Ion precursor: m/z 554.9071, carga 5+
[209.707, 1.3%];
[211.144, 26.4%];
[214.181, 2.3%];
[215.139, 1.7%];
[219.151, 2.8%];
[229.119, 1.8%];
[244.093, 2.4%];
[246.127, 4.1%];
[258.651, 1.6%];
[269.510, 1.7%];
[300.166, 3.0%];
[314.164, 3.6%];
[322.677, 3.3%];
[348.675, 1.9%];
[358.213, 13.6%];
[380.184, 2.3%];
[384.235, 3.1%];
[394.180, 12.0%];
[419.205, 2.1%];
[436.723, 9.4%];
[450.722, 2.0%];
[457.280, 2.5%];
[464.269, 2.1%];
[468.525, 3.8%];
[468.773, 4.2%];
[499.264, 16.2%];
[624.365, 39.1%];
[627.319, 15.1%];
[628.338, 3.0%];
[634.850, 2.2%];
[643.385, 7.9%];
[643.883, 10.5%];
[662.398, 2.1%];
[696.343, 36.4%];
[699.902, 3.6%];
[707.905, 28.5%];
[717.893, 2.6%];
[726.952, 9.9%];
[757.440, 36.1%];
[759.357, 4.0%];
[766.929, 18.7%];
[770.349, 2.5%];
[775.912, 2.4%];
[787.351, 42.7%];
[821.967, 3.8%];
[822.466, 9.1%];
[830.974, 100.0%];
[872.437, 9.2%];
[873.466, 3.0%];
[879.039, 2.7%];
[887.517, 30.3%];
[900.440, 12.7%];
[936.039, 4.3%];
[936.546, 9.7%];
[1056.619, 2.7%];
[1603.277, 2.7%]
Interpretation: GRGIDQC[Carbamidomethyl]IPLFVEAALERLTREVK, good
PTMs: carbamidomethylation on C7
Chemical formula: C121H204N36O36S
Theoretical neutral mass: 2769.4960 Da
Error: +1.1 ppm
Matched intensity: 75%
Bonds covered: 10 of 23
Protein: Importin-7 (IPO7, O95373)
Protein positions: 751-774
Protein's organism: Homo sapiens
Identified fragments:
| m/z | ion |
|---|---|
| 643.385 | y11^2 |
| 707.905 | y12^2 |
| 757.440 | y13^2 |
| 830.974 | y14^2 |
| 887.517 | y15^2 |
| 936.039 | y16^2 |
| 624.365 | y16^3 |
| 384.235 | b4 |
| 499.264 | b5 |
| 627.319 | b6 |
| 314.164 | b6^2 |
| 787.351 | b7 |
| 394.180 | b7^2 |
| 900.440 | b8 |
| 450.722 | b8^2 |
| 821.967 | y14-H2O^2 |
| 822.466 | y14-NH3^2 |
| 759.357 | a7 |
| 872.437 | a8 |
| 211.144 | int. IP |
| 215.139 | int. LT |
| 229.119 | int. ID |
| 244.093 | int. DQ |
| 358.213 | int. PLF |
| 457.280 | int. PLFV |
| 643.883 | y11^2 iso1 |

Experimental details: The sample was prepared from Homo sapiens. Conditions of this sample: strain: U2OS; treatment: hydroxyurea; time: 24 h; extract: His10-SUMO-2 conjugate purification (denaturing). Protein digestion was performed with trypsin. Fragmentation technique: HCD.